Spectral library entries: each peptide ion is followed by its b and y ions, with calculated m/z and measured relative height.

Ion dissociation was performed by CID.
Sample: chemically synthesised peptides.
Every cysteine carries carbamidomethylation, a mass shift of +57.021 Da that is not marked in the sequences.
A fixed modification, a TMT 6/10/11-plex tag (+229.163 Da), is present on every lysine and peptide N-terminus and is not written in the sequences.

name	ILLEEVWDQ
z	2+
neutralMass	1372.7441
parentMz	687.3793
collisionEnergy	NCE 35
| mz | Int. % | annotation |
| ----- | ----- | ----- |
| 262.103 | 23.09 | y2 |
| 343.254 | 8.98 | b1 |
| 448.183 | 41.05 | y3 |
| 456.338 | 7.69 | b2 |
| 547.251 | 11.55 | y4 |
| 569.422 | 16.67 | b3 |
| 676.294 | 7.69 | y5 |
| 698.465 | 10.26 | b4 |
| 805.336 | 3.85 | y6 |
| 827.508 | 26.93 | b5 |
| 918.420 | 6.41 | y7 |
| 926.576 | 100.00 | b6 |
| 1031.504 | 3.85 | y8 |
| 1112.655 | 51.28 | b7 |
| 1227.682 | 32.06 | b8 |

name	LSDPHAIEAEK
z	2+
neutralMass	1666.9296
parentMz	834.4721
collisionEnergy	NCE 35
| mz | Int. % | annotation |
| ----- | ----- | ----- |
| 343.254 | 4.00 | b1 |
| 376.276 | 7.00 | y1 |
| 430.286 | 5.00 | b2 |
| 505.318 | 3.00 | y2 |
| 545.313 | 100.00 | b3 |
| 546.798 | 1.00 | b8++ |
| 562.319 | 3.00 | y8++ |
| 576.355 | 11.00 | y3 |
| 705.398 | 10.00 | y4 |
| 779.425 | 5.00 | b5 |
| 818.482 | 9.00 | y5 |
| 850.462 | 5.00 | b6 |
| 889.519 | 9.00 | y6 |
| 963.546 | 5.00 | b7 |
| 1026.578 | 2.00 | y7 |
| 1092.589 | 6.00 | b8 |
| 1123.631 | 100.00 | y8 |
| 1163.626 | 4.00 | b9 |
| 1238.658 | 2.00 | y9 |
| 1292.668 | 4.00 | b10 |
| 1325.690 | 3.00 | y10 |

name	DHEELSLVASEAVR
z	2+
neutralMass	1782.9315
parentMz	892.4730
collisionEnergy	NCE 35
| mz | Int. % | annotation |
| ----- | ----- | ----- |
| 345.197 | 56.01 | b1 |
| 366.206 | 2.00 | y7++ |
| 422.748 | 3.00 | y8++ |
| 466.264 | 2.00 | y9++ |
| 474.267 | 4.00 | y4 |
| 482.256 | 36.01 | b2 |
| 527.274 | 5.00 | b7++ |
| 561.299 | 3.00 | y5 |
| 576.809 | 24.00 | b8++ |
| 587.327 | 3.00 | y11++ |
| 611.299 | 32.01 | b3 |
| 612.327 | 21.00 | b9++ |
| 632.336 | 39.99 | y6 |
| 651.849 | 4.00 | y12++ |
| 655.843 | 6.00 | b10++ |
| 720.364 | 18.01 | b11++ |
| 731.405 | 48.00 | y7 |
| 740.341 | 54.98 | b4 |
| 755.883 | 16.00 | b12++ |
| 805.417 | 9.00 | b13++ |
| 844.489 | 41.99 | y8 |
| 853.425 | 96.00 | b5 |
| 931.521 | 58.98 | y9 |
| 940.457 | 18.99 | b6 |
| 1044.605 | 66.02 | y10 |
| 1053.541 | 38.99 | b7 |
| 1152.610 | 52.98 | b8 |
| 1173.647 | 58.01 | y11 |
| 1223.647 | 20.00 | b9 |
| 1302.690 | 39.99 | y12 |
| 1310.679 | 4.00 | b10 |
| 1439.722 | 100.00 | b11 |
| 1510.759 | 7.00 | b12 |
| 1609.827 | 17.00 | b13 |

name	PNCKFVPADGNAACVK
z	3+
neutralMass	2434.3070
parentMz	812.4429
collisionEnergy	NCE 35
| mz | Int. % | annotation |
| ----- | ----- | ----- |
| 376.276 | 13.00 | y1 |
| 441.266 | 1.00 | b2 |
| 475.344 | 6.00 | y2 |
| 479.781 | 6.00 | b4++ |
| 553.315 | 34.01 | b5++ |
| 601.297 | 1.00 | b3 |
| 602.849 | 75.00 | b6++ |
| 616.319 | 10.00 | y10++ |
| 635.375 | 13.00 | y3 |
| 651.376 | 3.00 | b7++ |
| 665.853 | 1.00 | y11++ |
| 686.894 | 4.00 | b8++ |
| 706.412 | 16.00 | y4 |
| 739.387 | 2.00 | y12++ |
| 744.408 | 100.00 | b9++ |
| 772.918 | 7.00 | b10++ |
| 777.449 | 9.00 | y5 |
| 829.940 | 9.00 | b11++ |
| 865.458 | 15.00 | b12++ |
| 891.492 | 3.00 | y6 |
| 900.977 | 11.00 | b13++ |
| 918.016 | 1.00 | y13++ |
| 948.513 | 42.99 | y7 |
| 958.554 | 3.00 | b4 |
| 980.992 | 6.00 | b14++ |
| 998.031 | 2.00 | y14++ |
| 1030.526 | 8.00 | b15++ |
| 1063.540 | 7.00 | y8 |
| 1105.623 | 4.00 | b5 |
| 1134.578 | 2.00 | y9 |
| 1204.691 | 13.00 | b6 |
| 1231.630 | 32.01 | y10 |
| 1330.699 | 3.00 | y11 |
| 1477.767 | 1.00 | y12 |
| 1487.808 | 1.00 | b9 |

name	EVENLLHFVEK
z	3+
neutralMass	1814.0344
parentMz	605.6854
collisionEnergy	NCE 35
| mz | Int. % | annotation |
| ----- | ----- | ----- |
| 359.213 | 2.00 | b1 |
| 376.276 | 34.01 | y1 |
| 444.761 | 41.99 | y5++ |
| 458.281 | 2.00 | b2 |
| 501.303 | 4.00 | y6++ |
| 505.318 | 42.99 | y2 |
| 532.801 | 100.00 | b7++ |
| 557.845 | 1.00 | y7++ |
| 587.324 | 5.00 | b3 |
| 614.866 | 2.00 | y8++ |
| 655.869 | 16.00 | b9++ |
| 701.367 | 16.00 | b4 |
| 720.390 | 13.00 | b10++ |
| 728.922 | 1.00 | y10++ |
| 751.455 | 73.00 | y4 |
| 814.451 | 29.00 | b5 |
| 888.514 | 15.00 | y5 |
| 927.535 | 75.98 | b6 |
| 1064.594 | 1.00 | b7 |

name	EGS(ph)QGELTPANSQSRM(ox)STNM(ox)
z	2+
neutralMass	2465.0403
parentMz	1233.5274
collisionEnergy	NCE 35
| mz | Int. % | annotation |
| ----- | ----- | ----- |
| 359.213 | 5.00 | b1 |
| 416.234 | 4.00 | b2 |
| 583.233 | 1.00 | b3 |
| 615.211 | 1.00 | y5 |
| 711.291 | 2.00 | b4 |
| 768.313 | 5.00 | b5 |
| 771.312 | 7.00 | y6 |
| 858.344 | 7.00 | y7 |
| 897.355 | 25.00 | b6 |
| 926.425 | 5.00 | b15++ |
| 942.415 | 1.00 | y17++ |
| 986.403 | 5.00 | y8 |
| 999.943 | 8.00 | b16++ |
| 1010.439 | 33.01 | b7 |
| 1025.914 | 1.00 | y18++ |
| 1043.459 | 5.00 | b17++ |
| 1054.425 | 2.00 | y19++ |
| 1073.435 | 11.00 | y9 |
| 1093.983 | 100.00 | b18++ |
| 1111.487 | 52.00 | b8 |
| 1151.004 | 31.01 | b19++ |
| 1187.478 | 11.00 | y10 |
| 1208.540 | 2.00 | b9 |
| 1258.515 | 2.00 | y11 |
| 1279.577 | 7.00 | b10 |
| 1355.568 | 81.01 | y12 |
| 1393.620 | 14.00 | b11 |
| 1456.615 | 27.00 | y13 |
| 1569.700 | 15.00 | y14 |
| 1608.710 | 3.00 | b13 |
| 1698.742 | 3.00 | y15 |
| 1755.764 | 8.00 | y16 |
| 1851.844 | 2.00 | b15 |
| 1883.822 | 8.00 | y17 |

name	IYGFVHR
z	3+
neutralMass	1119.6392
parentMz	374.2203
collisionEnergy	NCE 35
| mz | Int. % | annotation |
| ----- | ----- | ----- |
| 156.593 | 15.00 | y2++ |
| 175.119 | 15.00 | y1 |
| 206.127 | 24.00 | y3++ |
| 279.661 | 20.00 | y4++ |
| 308.172 | 14.00 | y5++ |
| 312.178 | 100.00 | y2 |
| 343.254 | 18.01 | b1 |
| 389.703 | 2.00 | y6++ |
| 411.246 | 85.01 | y3 |
| 473.771 | 9.00 | b6++ |
| 506.318 | 15.00 | b2 |
| 558.315 | 10.00 | y4 |
| 563.339 | 89.99 | b3 |
| 615.336 | 8.00 | y5 |
| 710.407 | 52.98 | b4 |
| 809.476 | 7.00 | b5 |

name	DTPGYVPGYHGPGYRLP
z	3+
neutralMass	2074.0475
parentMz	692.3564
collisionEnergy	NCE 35
| mz | Int. % | annotation |
| ----- | ----- | ----- |
| 345.197 | 5.00 | b1 |
| 385.256 | 2.00 | y3 |
| 446.245 | 5.00 | b2 |
| 448.741 | 15.00 | y8++ |
| 530.272 | 4.00 | y9++ |
| 543.298 | 1.00 | b3 |
| 548.319 | 2.00 | y4 |
| 558.783 | 2.00 | y10++ |
| 600.319 | 17.00 | b4 |
| 605.341 | 4.00 | y5 |
| 607.309 | 100.00 | y11++ |
| 656.844 | 13.00 | y12++ |
| 658.827 | 27.00 | b10++ |
| 702.393 | 26.00 | y6 |
| 735.864 | 6.00 | b12++ |
| 759.415 | 58.01 | y7 |
| 763.382 | 43.99 | b5 |
| 764.375 | 16.00 | b13++ |
| 815.412 | 5.00 | y15++ |
| 845.907 | 3.00 | b14++ |
| 862.451 | 79.98 | b6 |
| 865.936 | 4.00 | y16++ |
| 896.474 | 18.01 | y8 |
| 923.957 | 4.00 | b15++ |
| 959.504 | 4.00 | b7 |
| 980.499 | 2.00 | b16++ |
| 1016.525 | 7.00 | b8 |
| 1059.537 | 2.00 | y9 |
| 1116.558 | 4.00 | y10 |
| 1179.588 | 14.00 | b9 |
| 1213.611 | 18.99 | y11 |

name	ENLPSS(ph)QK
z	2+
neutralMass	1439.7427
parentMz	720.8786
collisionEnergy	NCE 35
| mz | Int. % | annotation |
| ----- | ----- | ----- |
| 359.213 | 18.01 | b1 |
| 376.276 | 39.99 | y1 |
| 428.212 | 5.00 | y5++ |
| 473.256 | 35.01 | b2 |
| 484.754 | 4.00 | y6++ |
| 504.334 | 62.01 | y2 |
| 541.776 | 6.00 | y7++ |
| 586.340 | 99.02 | b3 |
| 671.333 | 100.00 | y3 |
| 683.393 | 11.00 | b4 |
| 758.365 | 15.00 | y4 |
| 770.425 | 9.00 | b5 |
| 855.417 | 42.99 | y5 |
| 937.423 | 5.00 | b6 |
| 968.502 | 12.00 | y6 |
| 1065.482 | 6.00 | b7 |
| 1082.544 | 12.00 | y7 |

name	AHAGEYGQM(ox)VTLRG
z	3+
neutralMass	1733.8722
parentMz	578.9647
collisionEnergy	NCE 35
| mz | Int. % | annotation |
| ----- | ----- | ----- |
| 219.637 | 2.00 | b2++ |
| 232.140 | 10.00 | y2 |
| 255.155 | 6.00 | b3++ |
| 283.666 | 18.00 | b4++ |
| 301.207 | 4.00 | b1 |
| 345.224 | 11.99 | y3 |
| 346.692 | 4.00 | y6++ |
| 348.187 | 68.01 | b5++ |
| 410.721 | 10.00 | y7++ |
| 429.719 | 73.99 | b6++ |
| 438.266 | 34.01 | b2 |
| 439.232 | 10.00 | y8++ |
| 446.272 | 53.98 | y4 |
| 458.230 | 47.98 | b7++ |
| 509.303 | 15.99 | b3 |
| 520.763 | 42.00 | y9++ |
| 522.259 | 100.00 | b8++ |
| 545.341 | 55.98 | y5 |
| 566.325 | 13.99 | b4 |
| 595.777 | 68.01 | b9++ |
| 613.795 | 4.00 | y11++ |
| 645.311 | 42.00 | b10++ |
| 649.314 | 8.00 | y12++ |
| 692.376 | 44.00 | y6 |
| 695.367 | 47.98 | b5 |
| 752.377 | 10.00 | b12++ |
| 820.435 | 22.00 | y7 |
| 830.427 | 2.00 | b13++ |
| 858.431 | 15.99 | b6 |
| 877.456 | 47.98 | y8 |
| 915.452 | 10.00 | b7 |
| 1040.519 | 11.99 | y9 |
| 1043.511 | 6.00 | b8 |

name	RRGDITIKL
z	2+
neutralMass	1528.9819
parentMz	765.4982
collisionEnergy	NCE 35
| mz | Int. % | annotation |
| ----- | ----- | ----- |
| 386.271 | 8.00 | b1 |
| 464.780 | 1.00 | b6++ |
| 489.360 | 18.01 | y2 |
| 521.322 | 2.00 | b7++ |
| 542.372 | 31.01 | b2 |
| 572.866 | 8.00 | y8++ |
| 599.394 | 6.00 | b3 |
| 602.444 | 10.00 | y3 |
| 699.951 | 71.00 | b8++ |
| 703.492 | 18.01 | y4 |
| 714.421 | 37.01 | b4 |
| 816.576 | 100.00 | y5 |
| 827.505 | 5.00 | b5 |
| 931.603 | 6.00 | y6 |
| 988.624 | 16.00 | y7 |
| 1041.637 | 7.00 | b7 |
| 1144.725 | 11.00 | y8 |

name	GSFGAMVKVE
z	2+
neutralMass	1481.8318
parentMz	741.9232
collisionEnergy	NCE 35
| mz | Int. % | annotation |
| ----- | ----- | ----- |
| 287.192 | 5.00 | b1 |
| 374.224 | 7.00 | b2 |
| 521.292 | 7.00 | b3 |
| 578.314 | 9.00 | b4 |
| 598.831 | 2.00 | y9++ |
| 604.387 | 23.00 | y3 |
| 618.862 | 100.00 | b8++ |
| 649.351 | 20.00 | b5 |
| 668.397 | 77.00 | b9++ |
| 703.455 | 12.00 | y4 |
| 780.391 | 15.00 | b6 |
| 834.496 | 12.00 | y5 |
| 879.460 | 14.00 | b7 |
| 905.533 | 6.00 | y6 |
| 962.554 | 12.00 | y7 |
| 1109.623 | 6.00 | y8 |
| 1196.655 | 6.00 | y9 |
| 1236.718 | 1.00 | b8 |